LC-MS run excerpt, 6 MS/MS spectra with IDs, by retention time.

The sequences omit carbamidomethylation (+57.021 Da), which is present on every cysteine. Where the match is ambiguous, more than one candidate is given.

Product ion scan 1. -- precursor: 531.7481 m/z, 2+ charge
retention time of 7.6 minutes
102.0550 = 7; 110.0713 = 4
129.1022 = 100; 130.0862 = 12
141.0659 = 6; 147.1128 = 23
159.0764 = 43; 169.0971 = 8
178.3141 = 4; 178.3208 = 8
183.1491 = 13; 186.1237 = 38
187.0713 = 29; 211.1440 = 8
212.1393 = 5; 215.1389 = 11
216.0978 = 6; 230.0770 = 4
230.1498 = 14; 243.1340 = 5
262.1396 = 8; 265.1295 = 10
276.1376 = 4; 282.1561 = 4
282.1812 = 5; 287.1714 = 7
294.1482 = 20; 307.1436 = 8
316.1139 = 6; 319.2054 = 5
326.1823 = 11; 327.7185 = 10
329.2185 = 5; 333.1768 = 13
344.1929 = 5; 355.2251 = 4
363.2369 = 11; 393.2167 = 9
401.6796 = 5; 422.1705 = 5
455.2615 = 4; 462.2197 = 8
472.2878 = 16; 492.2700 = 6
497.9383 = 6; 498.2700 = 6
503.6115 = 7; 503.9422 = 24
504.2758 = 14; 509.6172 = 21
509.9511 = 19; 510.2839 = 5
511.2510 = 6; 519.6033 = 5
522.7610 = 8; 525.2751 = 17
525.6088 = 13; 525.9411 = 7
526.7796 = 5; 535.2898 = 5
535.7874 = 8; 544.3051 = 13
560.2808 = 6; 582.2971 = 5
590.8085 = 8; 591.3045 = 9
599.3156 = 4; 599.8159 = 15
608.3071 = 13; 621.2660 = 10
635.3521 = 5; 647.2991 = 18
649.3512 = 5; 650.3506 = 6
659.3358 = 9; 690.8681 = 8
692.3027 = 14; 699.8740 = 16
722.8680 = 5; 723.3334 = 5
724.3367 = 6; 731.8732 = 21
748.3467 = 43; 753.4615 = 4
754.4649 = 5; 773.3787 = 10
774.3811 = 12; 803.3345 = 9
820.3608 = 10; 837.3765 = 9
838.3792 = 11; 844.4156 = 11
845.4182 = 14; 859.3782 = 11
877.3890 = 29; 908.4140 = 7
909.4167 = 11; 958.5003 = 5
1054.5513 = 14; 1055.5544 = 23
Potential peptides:
1) LEQAAQDCK (probable, 90%)
Error: +0.5 ppm
Annotated peaks: 147.1128 [y1], 307.1436 [y2], 422.1705 [y3], 621.2660 [y5], 692.3027 [y6], 820.3608 [y7], 243.1340 [b2], 129.1022 [y1-18], 130.0862 [y1-17], 803.3345 [y7-17], 401.6796 [y7-18(2+)], 215.1389 [a2], 102.0550 [imm. E]

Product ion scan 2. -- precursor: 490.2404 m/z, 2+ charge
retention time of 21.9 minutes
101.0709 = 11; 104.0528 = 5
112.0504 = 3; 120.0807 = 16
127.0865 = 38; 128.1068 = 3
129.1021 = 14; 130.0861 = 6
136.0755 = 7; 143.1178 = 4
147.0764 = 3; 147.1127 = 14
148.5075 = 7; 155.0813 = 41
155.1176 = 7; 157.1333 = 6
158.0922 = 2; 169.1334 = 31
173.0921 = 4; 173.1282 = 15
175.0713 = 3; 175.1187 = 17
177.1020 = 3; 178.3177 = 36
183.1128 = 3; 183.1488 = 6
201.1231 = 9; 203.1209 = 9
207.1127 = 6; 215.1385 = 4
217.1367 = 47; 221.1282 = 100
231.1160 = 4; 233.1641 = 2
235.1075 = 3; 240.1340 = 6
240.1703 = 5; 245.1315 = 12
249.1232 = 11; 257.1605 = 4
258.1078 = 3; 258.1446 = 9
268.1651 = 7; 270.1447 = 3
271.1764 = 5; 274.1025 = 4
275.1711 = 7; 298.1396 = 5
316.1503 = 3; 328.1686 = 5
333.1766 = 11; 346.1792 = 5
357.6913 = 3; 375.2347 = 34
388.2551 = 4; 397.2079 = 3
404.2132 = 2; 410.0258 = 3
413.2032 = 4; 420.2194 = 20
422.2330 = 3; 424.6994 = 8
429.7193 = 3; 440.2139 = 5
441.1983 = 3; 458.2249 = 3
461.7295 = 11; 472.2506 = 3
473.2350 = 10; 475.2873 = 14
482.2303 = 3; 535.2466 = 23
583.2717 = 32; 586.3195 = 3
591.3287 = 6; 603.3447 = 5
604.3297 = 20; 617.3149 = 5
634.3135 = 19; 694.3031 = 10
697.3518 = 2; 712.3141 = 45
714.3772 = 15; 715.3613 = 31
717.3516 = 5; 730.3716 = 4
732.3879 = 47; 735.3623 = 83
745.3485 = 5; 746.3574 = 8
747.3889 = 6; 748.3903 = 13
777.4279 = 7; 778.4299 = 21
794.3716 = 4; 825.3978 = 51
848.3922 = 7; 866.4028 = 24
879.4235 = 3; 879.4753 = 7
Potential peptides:
1) GPLEYSGEK (confident, 99%)
Error: +0.4 ppm
Annotated peaks: 147.1127 [y1], 333.1766 [y3], 583.2717 [y5], 712.3141 [y6], 825.3978 [y7], 413.2032 [y7(2+)], 461.7295 [y8(2+)], 155.0813 [b2], 268.1651 [b3], 397.2079 [b4], 129.1021 [y1-18], 130.0861 [y1-17], 258.1446 [y2-18], 316.1503 [y3-17], 694.3031 [y6-18], 127.0865 [a2], 240.1703 [a3], 274.1025 [internal SGE], 136.0755 [imm. Y]

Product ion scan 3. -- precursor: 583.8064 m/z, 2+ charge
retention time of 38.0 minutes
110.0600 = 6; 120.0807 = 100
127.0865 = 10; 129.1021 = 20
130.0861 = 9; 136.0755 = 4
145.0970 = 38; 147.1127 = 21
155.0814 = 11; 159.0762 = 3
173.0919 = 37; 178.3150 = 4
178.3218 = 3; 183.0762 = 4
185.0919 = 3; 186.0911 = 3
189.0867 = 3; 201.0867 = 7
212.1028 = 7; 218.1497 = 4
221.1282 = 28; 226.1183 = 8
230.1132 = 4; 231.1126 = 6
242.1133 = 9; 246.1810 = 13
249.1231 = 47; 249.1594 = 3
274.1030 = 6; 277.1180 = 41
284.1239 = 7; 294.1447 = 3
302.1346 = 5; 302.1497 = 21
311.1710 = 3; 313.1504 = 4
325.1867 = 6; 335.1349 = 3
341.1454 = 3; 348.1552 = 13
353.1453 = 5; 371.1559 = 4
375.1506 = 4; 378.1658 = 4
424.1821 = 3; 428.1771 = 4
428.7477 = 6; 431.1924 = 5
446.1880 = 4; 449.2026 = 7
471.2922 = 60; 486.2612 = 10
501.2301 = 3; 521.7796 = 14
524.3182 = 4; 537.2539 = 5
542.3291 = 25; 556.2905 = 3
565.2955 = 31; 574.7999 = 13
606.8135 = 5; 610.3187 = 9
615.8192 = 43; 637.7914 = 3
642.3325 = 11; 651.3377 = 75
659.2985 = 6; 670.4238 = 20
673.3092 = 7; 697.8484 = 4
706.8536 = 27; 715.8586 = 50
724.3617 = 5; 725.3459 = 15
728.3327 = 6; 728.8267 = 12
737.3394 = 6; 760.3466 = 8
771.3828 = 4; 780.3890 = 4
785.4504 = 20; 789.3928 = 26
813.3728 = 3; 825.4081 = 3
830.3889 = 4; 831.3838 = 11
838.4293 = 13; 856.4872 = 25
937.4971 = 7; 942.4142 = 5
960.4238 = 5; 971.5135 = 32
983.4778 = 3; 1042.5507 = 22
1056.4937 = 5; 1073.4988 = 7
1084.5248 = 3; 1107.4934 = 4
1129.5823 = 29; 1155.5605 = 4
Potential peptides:
1) QTVLDTYQAK (probable, 90%)
Error: +0.3 ppm
Annotated peaks: 147.1127 [y1], 218.1497 [y2], 610.3187 [y5], 725.3459 [y6], 838.4293 [y7], 937.4971 [y8], 230.1132 [b2], 129.1021 [y1-18], 130.0861 [y1-17], 212.1028 [b2-18], 311.1710 [b3-18], 574.7999 [precursor-18(2+)], 136.0755 [imm. Y]
Likely interfering peptide: ATFEATSADADKAPQVK/3 at m/z 583.96, with 173.0919 [b2], 246.1810 [y2], 449.2026 [b4], 471.2922 [y4], 542.3291 [y5], 670.4238 [y6], 785.4504 [y7], 856.4872 [y8], 971.5135 [y9], 1042.5507 [y10], 1129.5823 [y11]

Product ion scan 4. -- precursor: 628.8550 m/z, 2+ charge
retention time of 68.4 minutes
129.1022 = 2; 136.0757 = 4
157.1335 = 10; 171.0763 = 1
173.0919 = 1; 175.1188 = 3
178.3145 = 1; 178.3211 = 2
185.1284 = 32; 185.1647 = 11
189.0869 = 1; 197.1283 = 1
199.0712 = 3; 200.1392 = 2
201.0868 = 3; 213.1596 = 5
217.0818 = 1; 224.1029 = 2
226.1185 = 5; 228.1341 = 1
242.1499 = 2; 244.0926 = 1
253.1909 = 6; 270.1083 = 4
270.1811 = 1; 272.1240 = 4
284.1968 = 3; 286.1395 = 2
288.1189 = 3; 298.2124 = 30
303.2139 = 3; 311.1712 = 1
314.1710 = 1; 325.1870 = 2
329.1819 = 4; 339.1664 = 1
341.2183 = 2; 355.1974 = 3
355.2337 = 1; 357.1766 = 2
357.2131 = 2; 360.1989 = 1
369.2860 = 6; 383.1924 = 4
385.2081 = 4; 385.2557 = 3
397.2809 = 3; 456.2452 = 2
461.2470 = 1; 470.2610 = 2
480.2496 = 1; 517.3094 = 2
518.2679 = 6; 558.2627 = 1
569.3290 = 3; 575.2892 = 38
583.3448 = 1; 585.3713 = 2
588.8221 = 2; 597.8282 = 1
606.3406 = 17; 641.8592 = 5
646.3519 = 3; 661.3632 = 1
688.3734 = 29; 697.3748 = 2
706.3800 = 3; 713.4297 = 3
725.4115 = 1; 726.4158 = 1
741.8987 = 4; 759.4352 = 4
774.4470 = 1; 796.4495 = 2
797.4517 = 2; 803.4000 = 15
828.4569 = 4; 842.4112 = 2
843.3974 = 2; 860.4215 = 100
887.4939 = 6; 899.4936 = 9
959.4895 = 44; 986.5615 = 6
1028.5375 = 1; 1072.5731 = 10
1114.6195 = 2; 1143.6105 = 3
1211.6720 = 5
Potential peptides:
1) LALVGDIGGTNAR (confident, 99%)
Error: +5.6 ppm
Annotated peaks: 175.1188 [y1], 360.1989 [y3], 461.2470 [y4], 518.2679 [y5], 575.2892 [y6], 688.3734 [y7], 803.4000 [y8], 860.4215 [y9], 959.4895 [y10], 480.2496 [y10(2+)], 1072.5731 [y11], 1143.6105 [y12], 185.1284 [b2], 298.2124 [b3], 397.2809 [b4], 569.3290 [b6], 796.4495 [b9], 558.2627 [y6-17], 842.4112 [y9-18], 843.3974 [y9-17], 157.1335 [a2], 369.2860 [a4], 185.1647 [internal LV-28], 213.1596 [internal LV], 228.1341 [internal IGG], 270.1811 [internal LVG], 272.1240 [internal VGD], 284.1968 [internal ALV], 286.1395 [internal GDI], 329.1819 [internal IGGT], 341.2183 [internal ALVG], 385.2081 [internal LVGD]

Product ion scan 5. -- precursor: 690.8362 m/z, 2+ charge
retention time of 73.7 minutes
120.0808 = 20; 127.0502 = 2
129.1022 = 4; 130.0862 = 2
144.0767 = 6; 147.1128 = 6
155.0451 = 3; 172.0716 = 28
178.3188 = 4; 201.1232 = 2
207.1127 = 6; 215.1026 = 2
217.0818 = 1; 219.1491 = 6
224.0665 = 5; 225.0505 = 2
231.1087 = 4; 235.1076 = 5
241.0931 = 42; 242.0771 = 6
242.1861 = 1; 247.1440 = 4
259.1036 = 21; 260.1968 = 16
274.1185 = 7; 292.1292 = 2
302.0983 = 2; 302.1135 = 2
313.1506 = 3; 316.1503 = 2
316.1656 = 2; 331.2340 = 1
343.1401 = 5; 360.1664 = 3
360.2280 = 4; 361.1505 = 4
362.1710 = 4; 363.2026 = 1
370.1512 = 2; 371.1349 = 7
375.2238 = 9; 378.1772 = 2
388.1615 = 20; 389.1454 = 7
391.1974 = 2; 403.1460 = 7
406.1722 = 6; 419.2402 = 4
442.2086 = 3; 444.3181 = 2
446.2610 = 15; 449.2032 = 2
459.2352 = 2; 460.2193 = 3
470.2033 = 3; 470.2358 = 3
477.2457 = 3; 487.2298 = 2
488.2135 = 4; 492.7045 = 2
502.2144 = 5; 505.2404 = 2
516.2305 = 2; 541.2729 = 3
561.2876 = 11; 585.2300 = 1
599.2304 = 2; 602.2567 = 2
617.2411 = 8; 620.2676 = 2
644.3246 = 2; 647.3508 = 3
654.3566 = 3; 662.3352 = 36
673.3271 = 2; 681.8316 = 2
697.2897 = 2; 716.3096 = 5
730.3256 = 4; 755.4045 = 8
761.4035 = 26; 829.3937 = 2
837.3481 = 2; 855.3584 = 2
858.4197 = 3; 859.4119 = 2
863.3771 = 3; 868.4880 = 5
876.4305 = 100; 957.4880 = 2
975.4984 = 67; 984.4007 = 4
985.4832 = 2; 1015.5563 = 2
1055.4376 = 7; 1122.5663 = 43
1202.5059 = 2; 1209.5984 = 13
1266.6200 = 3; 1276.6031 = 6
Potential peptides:
1) NGSFVDVTDADLK (confident, 99%)
Error: +0.7 ppm
Annotated peaks: 147.1128 [y1], 260.1968 [y2], 375.2238 [y3], 446.2610 [y4], 561.2876 [y5], 662.3352 [y6], 761.4035 [y7], 876.4305 [y8], 975.4984 [y9], 1122.5663 [y10], 1209.5984 [y11], 1266.6200 [y12], 172.0716 [b2], 259.1036 [b3], 406.1722 [b4], 505.2404 [b5], 620.2676 [b6], 129.1022 [y1-18], 130.0862 [y1-17], 242.1861 [y2-18], 644.3246 [y6-18], 858.4197 [y8-18], 859.4119 [y8-17], 957.4880 [y9-18], 155.0451 [b2-17], 241.0931 [b3-18], 242.0771 [b3-17], 388.1615 [b4-18], 389.1454 [b4-17], 487.2298 [b5-18], 488.2135 [b5-17], 602.2567 [b6-18], 144.0767 [a2], 231.1087 [a3], 378.1772 [a4], 477.2457 [a5], 681.8316 [precursor-18(2+)], 201.1232 [internal VT], 207.1127 [internal SF-28], 215.1026 [internal VD], 217.0818 [internal TD], 219.1491 [internal FV-28], 235.1076 [internal SF], 247.1440 [internal FV], 274.1185 [internal GSF-18], 292.1292 [internal GSF], 302.0983 [internal DAD], 316.1503 [internal DVT], 362.1710 [internal FVD], 391.1974 [internal GSFV], 403.1460 [internal TDAD], 449.2032 [internal SFVD], 120.0808 [imm. F]

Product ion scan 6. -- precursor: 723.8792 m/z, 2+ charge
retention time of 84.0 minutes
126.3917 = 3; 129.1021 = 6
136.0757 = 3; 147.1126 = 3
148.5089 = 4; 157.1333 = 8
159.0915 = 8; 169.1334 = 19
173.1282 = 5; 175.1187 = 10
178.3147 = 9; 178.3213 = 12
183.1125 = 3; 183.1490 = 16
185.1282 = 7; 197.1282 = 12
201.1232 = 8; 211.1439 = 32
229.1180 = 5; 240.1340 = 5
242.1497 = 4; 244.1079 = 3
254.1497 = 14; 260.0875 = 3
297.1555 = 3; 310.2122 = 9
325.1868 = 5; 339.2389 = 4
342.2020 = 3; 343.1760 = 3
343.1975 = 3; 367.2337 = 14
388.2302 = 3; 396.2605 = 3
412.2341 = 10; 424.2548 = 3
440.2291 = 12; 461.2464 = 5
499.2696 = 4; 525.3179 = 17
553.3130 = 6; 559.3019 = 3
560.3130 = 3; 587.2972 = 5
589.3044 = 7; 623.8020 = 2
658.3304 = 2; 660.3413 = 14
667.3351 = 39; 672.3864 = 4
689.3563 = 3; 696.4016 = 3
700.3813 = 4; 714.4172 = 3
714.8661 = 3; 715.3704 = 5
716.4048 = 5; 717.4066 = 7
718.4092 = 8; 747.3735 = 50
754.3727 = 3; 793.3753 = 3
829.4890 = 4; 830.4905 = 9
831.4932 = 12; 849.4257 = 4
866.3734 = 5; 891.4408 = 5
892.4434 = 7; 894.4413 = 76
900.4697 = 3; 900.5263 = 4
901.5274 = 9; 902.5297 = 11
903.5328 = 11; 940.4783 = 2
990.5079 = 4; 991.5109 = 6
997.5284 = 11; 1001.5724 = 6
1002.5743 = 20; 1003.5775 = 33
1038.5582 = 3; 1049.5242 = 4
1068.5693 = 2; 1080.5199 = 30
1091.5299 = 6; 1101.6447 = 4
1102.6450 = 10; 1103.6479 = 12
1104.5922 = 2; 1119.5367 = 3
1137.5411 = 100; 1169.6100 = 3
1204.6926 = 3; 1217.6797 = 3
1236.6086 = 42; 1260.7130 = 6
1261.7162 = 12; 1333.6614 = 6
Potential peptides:
1) LPVGWFSAQNTAR (confident, 99%)
Error: +1.6 ppm
Annotated peaks: 175.1187 [y1], 461.2464 [y4], 589.3044 [y5], 660.3413 [y6], 747.3735 [y7], 894.4413 [y8], 1080.5199 [y9], 1137.5411 [y10], 1236.6086 [y11], 1333.6614 [y12], 667.3351 [y12(2+)], 211.1439 [b2], 310.2122 [b3], 367.2337 [b4], 553.3130 [b5], 700.3813 [b6], 1119.5367 [y10-18], 658.3304 [y12-18(2+)], 183.1490 [a2], 339.2389 [a4], 525.3179 [a5], 672.3864 [a6], 714.8661 [precursor-18(2+)], 715.3704 [precursor-17(2+)], 169.1334 [internal PV-28], 197.1282 [internal PV], 244.1079 [internal GW], 254.1497 [internal PVG], 343.1760 [internal VGW], 440.2291 [internal PVGW], 587.2972 [internal PVGWF], 159.0915 [imm. W]

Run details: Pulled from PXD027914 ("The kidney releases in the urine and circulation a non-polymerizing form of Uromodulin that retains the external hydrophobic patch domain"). The study asks whether a non-polymerizing form of uromodulin that keeps the external hydrophobic patch (THP+EHP) exists in urine and serum. Uromodulin was immunoprecipitated from human urine (after removing polymerizing THP) or from serum and digested with trypsin or chymotrypsin to map its C terminus by LC-MS/MS with different fragmentation modes. Conditions of this sample: organism: Homo sapiens; method: Orbitrap Fusion Lumos, trypsin digest, EThcD. Proteolysis: trypsin. Method used for fragmentation: HCD.